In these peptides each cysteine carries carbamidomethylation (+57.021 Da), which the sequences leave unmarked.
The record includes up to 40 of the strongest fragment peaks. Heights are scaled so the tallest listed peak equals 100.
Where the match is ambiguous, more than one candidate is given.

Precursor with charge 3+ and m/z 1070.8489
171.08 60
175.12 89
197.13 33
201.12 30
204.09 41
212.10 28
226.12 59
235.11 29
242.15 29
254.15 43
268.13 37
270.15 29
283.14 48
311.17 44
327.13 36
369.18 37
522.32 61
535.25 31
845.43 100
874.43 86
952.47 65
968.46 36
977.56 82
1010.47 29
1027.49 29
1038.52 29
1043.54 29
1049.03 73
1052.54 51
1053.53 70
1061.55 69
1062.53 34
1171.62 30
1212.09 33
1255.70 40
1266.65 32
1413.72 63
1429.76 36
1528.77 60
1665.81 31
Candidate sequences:
1. IN(deam)GTQICPN(deam)DLVAFHDFSSDLENVPHLR	85%
Modifications: deamidation on N2 and deamidation on N9; Error: +5.0 ppm; Bonds covered: 7 of 27; Protein's organism: Homo sapiens; Order not shown by the fragments: I1-C7, P8-F14, H15-D16, S18-D20, L21-V24, P25-L27
Assignments:
175.12 → y1
201.12 → a2
268.13 → b3-H2O
311.17 → int(NVP)
369.18 → b4-H2O
522.32 → y4
977.56 → y8
1212.09 → y21++
1266.65 → y11
1413.72 → y12
1665.81 → y14

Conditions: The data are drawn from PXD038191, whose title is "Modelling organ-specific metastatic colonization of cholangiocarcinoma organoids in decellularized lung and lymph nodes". The biological material was derived from Homo sapiens. Decellularized human lung and lymph node extracellular matrix scaffolds were profiled by proteomics to define tissue-specific ECM composition. The scaffolds serve as a model of metastatic colonization by cholangiocarcinoma organoids. This deposit covers the decellularized tissue samples, label-free. Experimental condition: material: decellularized lung tissue. enzyme=trypsin. Which instrument and fragmentation? Orbitrap Fusion Lumos and HCD.